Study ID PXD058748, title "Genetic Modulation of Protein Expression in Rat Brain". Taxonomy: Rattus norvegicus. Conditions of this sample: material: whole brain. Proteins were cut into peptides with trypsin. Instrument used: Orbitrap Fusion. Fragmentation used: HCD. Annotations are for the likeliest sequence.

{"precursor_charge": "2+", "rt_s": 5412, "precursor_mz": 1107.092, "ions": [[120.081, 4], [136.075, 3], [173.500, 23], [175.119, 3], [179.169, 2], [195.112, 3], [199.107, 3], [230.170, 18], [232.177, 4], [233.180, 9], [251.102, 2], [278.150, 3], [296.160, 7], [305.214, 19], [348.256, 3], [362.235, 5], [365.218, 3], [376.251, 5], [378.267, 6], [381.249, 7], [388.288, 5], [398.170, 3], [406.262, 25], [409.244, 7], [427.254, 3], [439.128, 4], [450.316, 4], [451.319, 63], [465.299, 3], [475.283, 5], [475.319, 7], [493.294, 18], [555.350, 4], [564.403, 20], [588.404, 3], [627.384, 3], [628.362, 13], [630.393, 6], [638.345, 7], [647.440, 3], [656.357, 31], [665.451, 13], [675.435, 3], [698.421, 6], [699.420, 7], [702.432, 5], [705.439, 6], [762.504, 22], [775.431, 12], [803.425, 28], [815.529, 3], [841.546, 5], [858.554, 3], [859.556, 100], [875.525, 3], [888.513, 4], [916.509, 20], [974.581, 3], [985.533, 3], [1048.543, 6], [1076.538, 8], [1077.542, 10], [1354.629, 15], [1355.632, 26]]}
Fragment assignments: 451.319 is y1, 564.403 is y2, 665.451 is y3, 762.504 is y4, 859.556 is y5, 974.581 is y6, 406.262 is b1, 493.294 is b2, 656.357 is b3, 803.425 is b4, 916.509 is b5, 1076.538 is b6, 1354.629 is b8, 647.440 is y3-H2O, 841.546 is y5-H2O, 475.283 is b2-H2O, 638.345 is b3-H2O, 378.267 is a1, 465.299 is a2, 628.362 is a3, 775.431 is a4, 888.513 is a5, 1048.543 is a6, 195.112 is int. PP, 199.107 is int. PT, 251.102 is int. SY, 278.150 is int. PPT-H2O, 296.160 is int. PPT, 398.170 is int. SYF, 409.244 is int. PPTI, 439.128 is int. C(cam)YD, 120.081 is imm F, 136.075 is imm Y, 305.214 is tag ion, 1077.542 is b6 iso1
Likeliest peptide: (tmtpro)-TSYFLC(cam)YDPPTIK(tmtpro)
Assignment confidence: 0.99
Also possible: none close
Calculated mass: 2212.1735 Da
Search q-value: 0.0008
Precursor neutral mass: 2212.169 Da